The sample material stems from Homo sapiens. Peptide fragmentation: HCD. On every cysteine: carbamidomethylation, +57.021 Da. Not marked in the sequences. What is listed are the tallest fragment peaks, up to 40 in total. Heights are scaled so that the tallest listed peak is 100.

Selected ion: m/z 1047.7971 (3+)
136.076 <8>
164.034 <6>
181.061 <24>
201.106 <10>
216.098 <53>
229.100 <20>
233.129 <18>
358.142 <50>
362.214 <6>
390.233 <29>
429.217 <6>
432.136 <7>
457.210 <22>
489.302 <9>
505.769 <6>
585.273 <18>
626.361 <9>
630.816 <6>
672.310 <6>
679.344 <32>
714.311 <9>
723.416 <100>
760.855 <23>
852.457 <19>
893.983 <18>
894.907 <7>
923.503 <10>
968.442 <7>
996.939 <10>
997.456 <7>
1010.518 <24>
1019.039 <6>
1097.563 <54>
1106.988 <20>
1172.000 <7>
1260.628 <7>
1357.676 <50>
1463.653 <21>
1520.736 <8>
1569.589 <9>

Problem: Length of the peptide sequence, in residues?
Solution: The peptide is 30 residues long.

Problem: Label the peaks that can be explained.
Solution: 390.233 = y4; 489.302 = y5 +V; 626.361 = y6 +H; 723.416 = y7 +P; 362.214 = y7^2+; 852.457 = y8 +E; 923.503 = y9 +A; 1010.518 = y10 +S; 505.769 = y10^2+; 1097.563 = y11 +S; 1260.628 = y12 +Y; 630.816 = y12^2+; 1357.676 = y13 +P; 679.344 = y13^2+; 894.907 = y18^2+; 968.442 = y19^2+ +F; 996.939 = y20^2+ +G; 1106.988 = y22^2+ +GY; 1463.653 = y28^2+; 216.098 = b2 +SQ; 672.310 = b6; 201.106 = internal PM-28; 229.100 = internal PM; 358.142 = internal PME; 457.210 = internal PMEV; 585.273 = internal PMEVQ; 714.311 = internal PMEVQE; 136.076 = imm. Y

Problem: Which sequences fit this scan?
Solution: SQPMEVQEGYGFGSGDDPYSSAEPHVSGVK
Assignment confidence: 99%

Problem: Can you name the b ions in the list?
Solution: b2 and b6.

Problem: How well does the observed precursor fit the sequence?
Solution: That is an error of +0.8 ppm, since the calculated m/z is 1047.7963.

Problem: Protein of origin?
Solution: Transcription intermediary factor 1-beta (TRIM28, Q13263), residues 440 to 469.

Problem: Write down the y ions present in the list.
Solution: y4, y5, y6, y7, y8, y9, y10, y11, y12, y13, y18, y19, y20, y22 and y28.